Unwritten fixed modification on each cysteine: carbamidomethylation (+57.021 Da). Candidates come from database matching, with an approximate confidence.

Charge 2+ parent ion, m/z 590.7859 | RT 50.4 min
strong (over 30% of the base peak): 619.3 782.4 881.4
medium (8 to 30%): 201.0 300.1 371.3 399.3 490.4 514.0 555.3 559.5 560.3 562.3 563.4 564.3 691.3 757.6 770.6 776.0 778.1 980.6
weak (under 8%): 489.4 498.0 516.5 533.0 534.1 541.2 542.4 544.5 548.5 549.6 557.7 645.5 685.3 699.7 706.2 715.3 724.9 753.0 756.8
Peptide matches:
  AEVVYEWT[Formyl]R	85%
Modified residues: formylation on T8
Formula: C54H77N13O17
Calculated mass: 1179.5560 Da
Error: +1.0 ppm
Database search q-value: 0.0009
Measured neutral mass: 1179.557 Da
Fragment matches: {"201.0": "b2", "300.1": "b3", "371.3": "a4", "399.3": "b4", "555.3": "y8++", "562.3": "b5", "619.3": "y4", "691.3": "b6", "782.4": "y5", "881.4": "y6", "980.6": "y7"}

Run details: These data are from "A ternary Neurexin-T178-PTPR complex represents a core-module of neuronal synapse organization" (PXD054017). Organisms in this study: Mus musculus and Rattus norvegicus. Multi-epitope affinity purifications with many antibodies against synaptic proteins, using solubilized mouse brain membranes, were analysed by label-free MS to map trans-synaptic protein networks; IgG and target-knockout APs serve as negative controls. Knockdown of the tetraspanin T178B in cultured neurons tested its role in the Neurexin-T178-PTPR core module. The proteins underwent trypsin digestion. Fragment m/z values are accurate only to about 0.5.